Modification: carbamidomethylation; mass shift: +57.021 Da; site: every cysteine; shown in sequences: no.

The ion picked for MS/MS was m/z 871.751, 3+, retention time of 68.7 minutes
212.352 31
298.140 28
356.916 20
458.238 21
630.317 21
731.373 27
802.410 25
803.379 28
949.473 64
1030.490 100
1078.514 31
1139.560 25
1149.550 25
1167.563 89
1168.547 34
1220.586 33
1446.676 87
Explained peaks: 1030.490 b9+; 1167.563 b10+; 1446.676 y14+; 949.473 y9+; 1220.586 y12+; 1078.514 y10+; 298.140 internal-PEA; 803.379 b7+; 731.373 y7+; 802.410 y8+; 1139.560 a10+; 1149.550 y11+; 458.238 y4+; 630.317 y6+
Possible sequences: {"SERPAFDLNHPEAAEFATTAPGER": "90%"}
Calculated mass: 2612.2255 Da | Matched intensity: 88% | Bonds covered: 11 of 23 | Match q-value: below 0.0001 | Neutral mass: 2612.231 Da | Order taken from the database: S1-D7, L8-N9, P11-E12, T19-A20, P21-R24

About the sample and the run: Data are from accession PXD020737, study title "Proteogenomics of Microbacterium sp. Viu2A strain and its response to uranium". Derived from Microbacterium sp. The sample: strain: Viu2A. Digestion protease: trypsin. Instrument used: Q Exactive HF.